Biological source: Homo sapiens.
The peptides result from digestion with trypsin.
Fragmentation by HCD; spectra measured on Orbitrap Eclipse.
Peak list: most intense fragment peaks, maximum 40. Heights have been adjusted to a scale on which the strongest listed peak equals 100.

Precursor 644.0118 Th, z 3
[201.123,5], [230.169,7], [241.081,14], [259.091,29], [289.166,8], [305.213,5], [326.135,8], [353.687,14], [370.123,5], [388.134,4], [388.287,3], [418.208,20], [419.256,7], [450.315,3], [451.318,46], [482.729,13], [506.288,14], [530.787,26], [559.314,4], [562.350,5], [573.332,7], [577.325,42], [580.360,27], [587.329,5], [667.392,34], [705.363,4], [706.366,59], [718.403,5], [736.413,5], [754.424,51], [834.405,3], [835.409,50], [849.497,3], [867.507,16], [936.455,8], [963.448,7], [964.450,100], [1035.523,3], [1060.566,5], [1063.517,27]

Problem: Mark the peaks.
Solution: 451.318 = y1; 580.360 = y2; 667.392 = y3; 754.424 = y4; 867.507 = y5; 419.256 = b1; 506.288 = b2; 577.325 = b3; 706.366 = b4; 835.409 = b5; 964.450 = b6; 1063.517 = b7; 562.350 = y2-H2O; 736.413 = y4-H2O; 849.497 = y5-H2O; 559.314 = b3-H2O; 936.455 = a6; 1035.523 = a7; 201.123 = int(LS); 241.081 = int(EE-H2O); 259.091 = int(EE); 370.123 = int(EEE-H2O); 388.134 = int(EEE); 305.213 = tag ion

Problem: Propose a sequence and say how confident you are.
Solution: [+304.2071]-NSAEEEVLSSEK[+304.2071]
Match probability: 99%

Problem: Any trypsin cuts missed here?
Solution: Missed sites: 0.